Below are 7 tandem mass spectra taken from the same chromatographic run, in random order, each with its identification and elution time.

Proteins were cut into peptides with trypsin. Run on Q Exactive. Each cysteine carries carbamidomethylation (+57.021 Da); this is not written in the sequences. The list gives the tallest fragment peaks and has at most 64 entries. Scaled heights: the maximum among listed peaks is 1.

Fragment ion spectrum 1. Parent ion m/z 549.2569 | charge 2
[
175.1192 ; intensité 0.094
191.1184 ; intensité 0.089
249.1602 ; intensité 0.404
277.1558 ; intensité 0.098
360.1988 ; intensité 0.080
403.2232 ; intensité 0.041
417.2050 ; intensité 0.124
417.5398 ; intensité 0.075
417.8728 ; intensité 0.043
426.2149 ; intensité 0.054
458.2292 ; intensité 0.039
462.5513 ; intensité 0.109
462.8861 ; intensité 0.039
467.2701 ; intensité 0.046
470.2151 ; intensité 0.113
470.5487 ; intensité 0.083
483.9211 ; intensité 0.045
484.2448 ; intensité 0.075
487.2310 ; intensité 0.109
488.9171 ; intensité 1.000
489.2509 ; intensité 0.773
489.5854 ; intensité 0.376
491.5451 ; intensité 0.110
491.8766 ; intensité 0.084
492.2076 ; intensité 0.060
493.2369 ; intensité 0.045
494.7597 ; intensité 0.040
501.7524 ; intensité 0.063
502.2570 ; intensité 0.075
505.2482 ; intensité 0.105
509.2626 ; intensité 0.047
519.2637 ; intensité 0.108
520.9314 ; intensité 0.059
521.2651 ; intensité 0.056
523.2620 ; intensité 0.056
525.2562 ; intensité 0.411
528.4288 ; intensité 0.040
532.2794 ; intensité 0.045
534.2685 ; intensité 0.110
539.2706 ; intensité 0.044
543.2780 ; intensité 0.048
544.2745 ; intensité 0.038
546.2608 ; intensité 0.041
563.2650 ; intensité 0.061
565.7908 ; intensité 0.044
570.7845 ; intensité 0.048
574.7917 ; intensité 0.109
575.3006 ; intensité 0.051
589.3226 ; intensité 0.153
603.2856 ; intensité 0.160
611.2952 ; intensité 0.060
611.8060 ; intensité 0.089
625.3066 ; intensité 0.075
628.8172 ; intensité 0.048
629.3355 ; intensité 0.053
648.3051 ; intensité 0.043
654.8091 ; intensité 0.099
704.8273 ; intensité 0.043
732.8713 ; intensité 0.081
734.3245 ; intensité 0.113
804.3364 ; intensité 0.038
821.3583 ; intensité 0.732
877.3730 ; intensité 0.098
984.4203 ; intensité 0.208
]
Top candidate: IYSMNEANR [confident]
Assigned peaks: 175.1192 [y1] | 360.1988 [y3] | 603.2856 [y5] | 734.3245 [y6] | 821.3583 [y7] | 984.4203 [y8] | 277.1558 [b2] | 804.3364 [y7-NH3] | 249.1602 [a2]
Eluted at 35.7 min

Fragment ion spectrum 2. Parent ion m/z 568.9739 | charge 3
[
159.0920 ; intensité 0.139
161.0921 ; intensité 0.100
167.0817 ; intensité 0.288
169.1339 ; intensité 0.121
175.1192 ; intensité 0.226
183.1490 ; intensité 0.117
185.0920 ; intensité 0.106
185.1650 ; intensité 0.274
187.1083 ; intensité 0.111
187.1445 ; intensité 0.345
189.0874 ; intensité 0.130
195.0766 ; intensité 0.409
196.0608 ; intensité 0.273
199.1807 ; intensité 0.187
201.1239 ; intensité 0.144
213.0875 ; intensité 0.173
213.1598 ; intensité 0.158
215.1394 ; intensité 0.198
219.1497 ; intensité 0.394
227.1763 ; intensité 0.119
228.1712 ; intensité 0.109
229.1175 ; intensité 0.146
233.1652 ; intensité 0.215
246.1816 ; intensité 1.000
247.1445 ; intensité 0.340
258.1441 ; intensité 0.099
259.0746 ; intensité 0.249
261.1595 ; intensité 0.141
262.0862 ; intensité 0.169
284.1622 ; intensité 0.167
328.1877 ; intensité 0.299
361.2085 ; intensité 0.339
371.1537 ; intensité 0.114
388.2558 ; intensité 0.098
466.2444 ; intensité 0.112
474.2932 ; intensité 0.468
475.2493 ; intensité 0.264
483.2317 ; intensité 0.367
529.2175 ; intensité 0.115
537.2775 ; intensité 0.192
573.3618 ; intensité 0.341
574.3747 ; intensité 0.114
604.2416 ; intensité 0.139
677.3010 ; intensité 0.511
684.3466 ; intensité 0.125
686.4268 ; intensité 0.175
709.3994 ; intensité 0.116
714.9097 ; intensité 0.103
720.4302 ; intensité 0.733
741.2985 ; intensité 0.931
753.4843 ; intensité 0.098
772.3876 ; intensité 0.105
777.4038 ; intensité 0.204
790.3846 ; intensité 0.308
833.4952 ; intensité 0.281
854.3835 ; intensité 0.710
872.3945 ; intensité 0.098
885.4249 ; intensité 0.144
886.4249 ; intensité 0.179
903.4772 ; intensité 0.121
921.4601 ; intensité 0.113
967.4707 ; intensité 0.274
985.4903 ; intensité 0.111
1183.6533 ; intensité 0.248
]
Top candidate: EM(ox)GGRPDLIFVIDVK [confident]
Assigned peaks: 246.1816 [y2] | 361.2085 [y3] | 474.2932 [y4] | 573.3618 [y5] | 720.4302 [y6] | 714.9097 [y13(2+)] | 872.3945 [b8] | 228.1712 [y2-H2O] | 213.0875 [b2-CH4SO] | 259.0746 [b2-H2O] | 483.2317 [b5-CH4SO] | 529.2175 [b5-H2O] | 741.2985 [b7-H2O] | 371.1537 [b7-H2O(2+)] | 854.3835 [b8-H2O] | 967.4707 [b9-H2O] | 262.0862 [M(ox)GG internal] | 328.1877 [VID internal]
Eluted at 105.6 min

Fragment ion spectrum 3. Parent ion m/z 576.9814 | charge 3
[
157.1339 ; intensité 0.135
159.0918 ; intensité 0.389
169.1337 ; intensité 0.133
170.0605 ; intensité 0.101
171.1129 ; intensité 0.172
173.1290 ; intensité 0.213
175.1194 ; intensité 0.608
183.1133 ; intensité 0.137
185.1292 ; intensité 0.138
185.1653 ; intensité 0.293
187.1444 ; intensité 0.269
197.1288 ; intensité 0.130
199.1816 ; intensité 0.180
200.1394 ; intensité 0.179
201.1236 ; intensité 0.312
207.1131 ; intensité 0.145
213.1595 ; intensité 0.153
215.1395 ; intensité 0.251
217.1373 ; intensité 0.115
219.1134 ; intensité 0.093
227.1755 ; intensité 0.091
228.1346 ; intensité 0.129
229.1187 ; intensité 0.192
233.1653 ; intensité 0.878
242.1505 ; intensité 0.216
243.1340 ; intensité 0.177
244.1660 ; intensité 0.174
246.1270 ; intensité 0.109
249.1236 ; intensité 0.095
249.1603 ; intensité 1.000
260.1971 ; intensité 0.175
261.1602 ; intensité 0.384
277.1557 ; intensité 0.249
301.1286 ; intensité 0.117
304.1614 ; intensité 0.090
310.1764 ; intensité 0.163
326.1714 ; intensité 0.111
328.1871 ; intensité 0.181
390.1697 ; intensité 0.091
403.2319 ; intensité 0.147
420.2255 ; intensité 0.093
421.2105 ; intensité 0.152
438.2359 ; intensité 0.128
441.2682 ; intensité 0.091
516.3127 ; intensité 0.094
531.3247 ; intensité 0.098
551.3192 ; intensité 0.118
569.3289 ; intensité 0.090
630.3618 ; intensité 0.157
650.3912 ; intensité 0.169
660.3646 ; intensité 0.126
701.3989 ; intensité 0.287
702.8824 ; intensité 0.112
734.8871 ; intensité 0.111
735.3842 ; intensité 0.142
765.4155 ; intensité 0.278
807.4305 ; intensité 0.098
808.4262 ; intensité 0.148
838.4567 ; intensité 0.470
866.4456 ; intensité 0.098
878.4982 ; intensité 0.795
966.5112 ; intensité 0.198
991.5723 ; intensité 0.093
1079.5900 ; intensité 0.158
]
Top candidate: LFLEM(ox)LQHANLVER [confident]
Assigned peaks: 175.1194 [y1] | 304.1614 [y2] | 403.2319 [y3] | 516.3127 [y4] | 630.3618 [y5] | 701.3989 [y6] | 838.4567 [y7] | 966.5112 [y8] | 1079.5900 [y9] | 734.8871 [y12(2+)] | 808.4262 [y13(2+)] | 261.1602 [b2] | 702.8824 [y12-CH4SO(2+)] | 233.1653 [a2] | 390.1697 [LEM(ox) internal] | 735.3842 [y12(2+) isotope]
Eluted at 99.5 min

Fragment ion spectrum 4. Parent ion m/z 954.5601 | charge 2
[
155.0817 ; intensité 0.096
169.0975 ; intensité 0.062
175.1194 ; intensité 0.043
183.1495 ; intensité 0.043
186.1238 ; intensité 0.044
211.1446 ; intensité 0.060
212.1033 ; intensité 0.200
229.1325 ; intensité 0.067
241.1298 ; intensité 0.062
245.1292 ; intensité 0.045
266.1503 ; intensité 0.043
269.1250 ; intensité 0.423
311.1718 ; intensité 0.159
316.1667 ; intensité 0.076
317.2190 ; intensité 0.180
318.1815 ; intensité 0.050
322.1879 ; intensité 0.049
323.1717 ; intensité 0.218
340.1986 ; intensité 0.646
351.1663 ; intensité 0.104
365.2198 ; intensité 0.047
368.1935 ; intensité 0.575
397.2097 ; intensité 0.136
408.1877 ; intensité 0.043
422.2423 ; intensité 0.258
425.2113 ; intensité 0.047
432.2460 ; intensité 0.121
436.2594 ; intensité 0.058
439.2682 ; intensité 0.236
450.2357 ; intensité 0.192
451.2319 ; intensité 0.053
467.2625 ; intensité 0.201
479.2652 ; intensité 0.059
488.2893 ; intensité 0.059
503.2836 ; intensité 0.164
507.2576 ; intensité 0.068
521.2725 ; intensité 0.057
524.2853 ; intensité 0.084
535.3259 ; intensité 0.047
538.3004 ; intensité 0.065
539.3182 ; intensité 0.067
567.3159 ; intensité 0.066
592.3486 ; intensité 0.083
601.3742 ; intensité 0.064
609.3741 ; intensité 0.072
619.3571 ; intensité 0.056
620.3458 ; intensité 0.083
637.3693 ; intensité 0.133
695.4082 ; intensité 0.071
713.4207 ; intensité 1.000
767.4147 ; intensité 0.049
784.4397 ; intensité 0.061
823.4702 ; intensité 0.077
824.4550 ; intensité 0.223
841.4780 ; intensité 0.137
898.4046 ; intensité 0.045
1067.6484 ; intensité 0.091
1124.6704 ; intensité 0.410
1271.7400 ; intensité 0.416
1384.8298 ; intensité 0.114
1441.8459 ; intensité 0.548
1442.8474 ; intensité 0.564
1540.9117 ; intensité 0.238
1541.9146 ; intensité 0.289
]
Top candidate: GPNVVGLFGLLQPLADGLK [confident]
Assigned peaks: 317.2190 [y3] | 432.2460 [y4] | 503.2836 [y5] | 713.4207 [y7] | 841.4780 [y8] | 1067.6484 [y10] | 1124.6704 [y11] | 1271.7400 [y12] | 1384.8298 [y13] | 1441.8459 [y14] | 1540.9117 [y15] | 155.0817 [b2] | 269.1250 [b3] | 368.1935 [b4] | 467.2625 [b5] | 524.2853 [b6] | 637.3693 [b7] | 784.4397 [b8] | 695.4082 [y7-H2O] | 823.4702 [y8-H2O] | 824.4550 [y8-NH3] | 351.1663 [b4-NH3] | 450.2357 [b5-NH3] | 507.2576 [b6-NH3] | 619.3571 [b7-H2O] | 620.3458 [b7-NH3] | 767.4147 [b8-NH3] | 241.1298 [a3] | 340.1986 [a4] | 439.2682 [a5] | 609.3741 [a7] | 183.1495 [PL-CO internal] | 211.1446 [PL internal] | 212.1033 [PN internal] | 311.1718 [PNV internal] | 318.1815 [GLF internal] | 397.2097 [PLAD internal] | 567.3159 [PLADGL internal] | 1442.8474 [y14 isotope] | 1541.9146 [y15 isotope]
Eluted at 147.3 min

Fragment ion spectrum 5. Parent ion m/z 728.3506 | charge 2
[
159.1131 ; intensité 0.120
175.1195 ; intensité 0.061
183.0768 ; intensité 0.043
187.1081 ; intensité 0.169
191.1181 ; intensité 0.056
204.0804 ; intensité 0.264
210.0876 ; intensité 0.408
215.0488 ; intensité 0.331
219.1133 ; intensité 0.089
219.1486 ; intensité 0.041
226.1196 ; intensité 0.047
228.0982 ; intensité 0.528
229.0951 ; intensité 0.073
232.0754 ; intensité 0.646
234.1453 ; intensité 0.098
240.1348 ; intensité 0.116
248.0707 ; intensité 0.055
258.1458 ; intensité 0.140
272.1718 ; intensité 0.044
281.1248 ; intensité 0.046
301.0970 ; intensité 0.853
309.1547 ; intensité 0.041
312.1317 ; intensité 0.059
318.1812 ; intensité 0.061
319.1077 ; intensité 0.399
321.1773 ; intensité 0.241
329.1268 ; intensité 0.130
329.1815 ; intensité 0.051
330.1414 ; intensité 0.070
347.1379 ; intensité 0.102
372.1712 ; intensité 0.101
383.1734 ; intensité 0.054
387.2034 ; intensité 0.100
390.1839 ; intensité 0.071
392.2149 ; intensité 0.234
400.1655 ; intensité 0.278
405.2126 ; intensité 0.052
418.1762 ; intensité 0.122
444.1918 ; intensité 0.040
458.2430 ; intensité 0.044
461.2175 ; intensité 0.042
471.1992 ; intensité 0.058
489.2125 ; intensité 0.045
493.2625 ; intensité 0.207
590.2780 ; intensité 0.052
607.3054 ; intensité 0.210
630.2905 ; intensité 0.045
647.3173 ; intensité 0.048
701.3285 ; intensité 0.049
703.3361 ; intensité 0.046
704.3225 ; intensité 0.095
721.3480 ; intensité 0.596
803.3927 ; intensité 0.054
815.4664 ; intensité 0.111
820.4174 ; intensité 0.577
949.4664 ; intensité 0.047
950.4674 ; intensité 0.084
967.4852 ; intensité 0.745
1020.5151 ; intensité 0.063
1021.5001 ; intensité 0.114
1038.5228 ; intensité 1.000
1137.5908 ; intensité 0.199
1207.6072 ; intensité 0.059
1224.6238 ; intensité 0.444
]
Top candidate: ACSVAFVNNTASSK [confident]
Assigned peaks: 234.1453 [y2] | 321.1773 [y3] | 392.2149 [y4] | 493.2625 [y5] | 607.3054 [y6] | 721.3480 [y7] | 820.4174 [y8] | 967.4852 [y9] | 1038.5228 [y10] | 1137.5908 [y11] | 1224.6238 [y12] | 232.0754 [b2] | 319.1077 [b3] | 418.1762 [b4] | 489.2125 [b5] | 590.2780 [y6-NH3] | 703.3361 [y7-H2O] | 704.3225 [y7-NH3] | 803.3927 [y8-NH3] | 949.4664 [y9-H2O] | 950.4674 [y9-NH3] | 1020.5151 [y10-H2O] | 1021.5001 [y10-NH3] | 1207.6072 [y12-NH3] | 301.0970 [b3-H2O] | 400.1655 [b4-H2O] | 471.1992 [b5-H2O] | 204.0804 [a2] | 390.1839 [a4] | 461.2175 [a5] | 159.1131 [SV-CO internal] | 187.1081 [SV internal] | 191.1181 [AF-CO internal] | 219.1133 [AF internal] | 229.0951 [NN internal] | 240.1348 [SVA-H2O internal] | 248.0707 [CS internal] | 258.1458 [SVA internal] | 312.1317 [NNT-H2O internal] | 318.1812 [VAF internal] | 329.1268 [CSV-H2O internal] | 330.1414 [NNT internal] | 347.1379 [CSV internal] | 405.2126 [SVAF internal]
Eluted at 49.1 min

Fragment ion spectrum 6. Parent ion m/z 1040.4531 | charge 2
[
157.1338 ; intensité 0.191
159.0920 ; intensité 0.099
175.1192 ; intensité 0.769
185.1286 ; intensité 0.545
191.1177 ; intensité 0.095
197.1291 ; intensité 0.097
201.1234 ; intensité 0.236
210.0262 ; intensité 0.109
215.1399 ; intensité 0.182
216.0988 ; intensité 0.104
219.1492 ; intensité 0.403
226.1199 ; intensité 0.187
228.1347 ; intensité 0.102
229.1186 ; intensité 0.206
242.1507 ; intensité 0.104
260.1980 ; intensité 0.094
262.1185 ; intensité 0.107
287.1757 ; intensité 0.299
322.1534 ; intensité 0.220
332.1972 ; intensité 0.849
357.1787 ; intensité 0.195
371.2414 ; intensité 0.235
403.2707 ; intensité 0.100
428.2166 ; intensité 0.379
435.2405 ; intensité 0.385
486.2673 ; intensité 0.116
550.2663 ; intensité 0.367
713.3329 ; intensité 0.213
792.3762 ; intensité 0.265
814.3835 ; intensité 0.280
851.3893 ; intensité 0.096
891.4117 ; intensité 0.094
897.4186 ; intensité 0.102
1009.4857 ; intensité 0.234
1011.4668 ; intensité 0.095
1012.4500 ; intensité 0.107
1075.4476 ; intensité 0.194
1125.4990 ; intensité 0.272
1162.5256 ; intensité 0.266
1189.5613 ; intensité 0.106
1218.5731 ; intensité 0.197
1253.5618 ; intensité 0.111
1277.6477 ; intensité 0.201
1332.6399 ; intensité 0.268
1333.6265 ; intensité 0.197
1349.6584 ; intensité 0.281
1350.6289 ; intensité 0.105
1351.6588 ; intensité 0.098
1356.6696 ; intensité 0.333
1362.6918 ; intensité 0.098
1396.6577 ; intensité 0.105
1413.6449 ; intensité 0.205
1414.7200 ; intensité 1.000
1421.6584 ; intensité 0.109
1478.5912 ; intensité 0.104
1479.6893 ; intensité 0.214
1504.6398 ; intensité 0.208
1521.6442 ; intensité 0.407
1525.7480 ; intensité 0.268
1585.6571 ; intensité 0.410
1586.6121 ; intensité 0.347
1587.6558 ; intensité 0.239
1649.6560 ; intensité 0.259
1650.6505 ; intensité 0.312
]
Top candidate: LAFVGDCQNNM(ox)TYDLM(ox)R [confident]
Assigned peaks: 175.1192 [y1] | 322.1534 [y2] | 435.2405 [y3] | 550.2663 [y4] | 713.3329 [y5] | 814.3835 [y6] | 1075.4476 [y8] | 1649.6560 [y13] | 185.1286 [b2] | 332.1972 [b3] | 891.4117 [b8] | 371.2414 [y3-CH4SO] | 486.2673 [y4-CH4SO] | 897.4186 [y7-CH4SO] | 1125.4990 [y9-CH4SO] | 1253.5618 [y10-CH4SO] | 157.1338 [a2] | 1650.6505 [y13 isotope]
Eluted at 81.6 min

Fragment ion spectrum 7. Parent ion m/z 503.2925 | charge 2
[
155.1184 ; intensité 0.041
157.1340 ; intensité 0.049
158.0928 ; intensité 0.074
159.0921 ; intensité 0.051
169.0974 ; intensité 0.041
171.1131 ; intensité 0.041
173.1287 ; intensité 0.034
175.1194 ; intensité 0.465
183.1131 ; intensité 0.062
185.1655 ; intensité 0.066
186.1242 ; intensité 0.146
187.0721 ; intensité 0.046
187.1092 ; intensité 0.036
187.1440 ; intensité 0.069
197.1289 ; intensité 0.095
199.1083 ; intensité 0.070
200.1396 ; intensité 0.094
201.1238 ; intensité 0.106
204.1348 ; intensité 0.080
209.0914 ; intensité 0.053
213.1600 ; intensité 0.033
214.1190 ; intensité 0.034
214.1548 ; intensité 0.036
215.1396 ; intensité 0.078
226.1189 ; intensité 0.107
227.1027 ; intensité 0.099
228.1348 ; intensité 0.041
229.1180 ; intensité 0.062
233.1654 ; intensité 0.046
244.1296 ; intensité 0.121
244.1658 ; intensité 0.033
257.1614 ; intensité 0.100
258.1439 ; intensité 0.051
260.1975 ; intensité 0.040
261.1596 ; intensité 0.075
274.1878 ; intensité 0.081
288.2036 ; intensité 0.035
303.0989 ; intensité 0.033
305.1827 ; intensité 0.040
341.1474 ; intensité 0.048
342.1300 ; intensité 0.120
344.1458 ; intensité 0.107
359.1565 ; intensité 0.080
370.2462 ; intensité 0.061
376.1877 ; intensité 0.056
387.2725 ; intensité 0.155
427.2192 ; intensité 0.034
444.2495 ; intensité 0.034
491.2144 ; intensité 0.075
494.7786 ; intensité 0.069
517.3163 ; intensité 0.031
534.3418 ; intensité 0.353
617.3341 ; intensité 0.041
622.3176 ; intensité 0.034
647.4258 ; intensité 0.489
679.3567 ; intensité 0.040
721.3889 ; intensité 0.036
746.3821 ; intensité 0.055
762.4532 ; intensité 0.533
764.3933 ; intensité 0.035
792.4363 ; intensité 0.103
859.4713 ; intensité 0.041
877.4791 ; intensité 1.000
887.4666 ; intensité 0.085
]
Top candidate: KDDLFLVR [confident]
Assigned peaks: 175.1194 [y1] | 274.1878 [y2] | 387.2725 [y3] | 534.3418 [y4] | 647.4258 [y5] | 762.4532 [y6] | 877.4791 [y7] | 244.1296 [b2] | 359.1565 [b3] | 158.0928 [y1-NH3] | 257.1614 [y2-NH3] | 370.2462 [y3-NH3] | 517.3163 [y4-NH3] | 859.4713 [y7-H2O] | 226.1189 [b2-H2O] | 227.1027 [b2-NH3] | 341.1474 [b3-H2O] | 342.1300 [b3-NH3] | 494.7786 [precursor-NH3(2+)] | 185.1655 [LV-CO internal] | 201.1238 [DL-CO internal] | 213.1600 [LV internal] | 229.1180 [DL internal] | 233.1654 [LF-CO internal] | 261.1596 [LF internal] | 344.1458 [DDL internal] | 376.1877 [DLF internal] | 491.2144 [DDLF internal]
Eluted at 65.4 min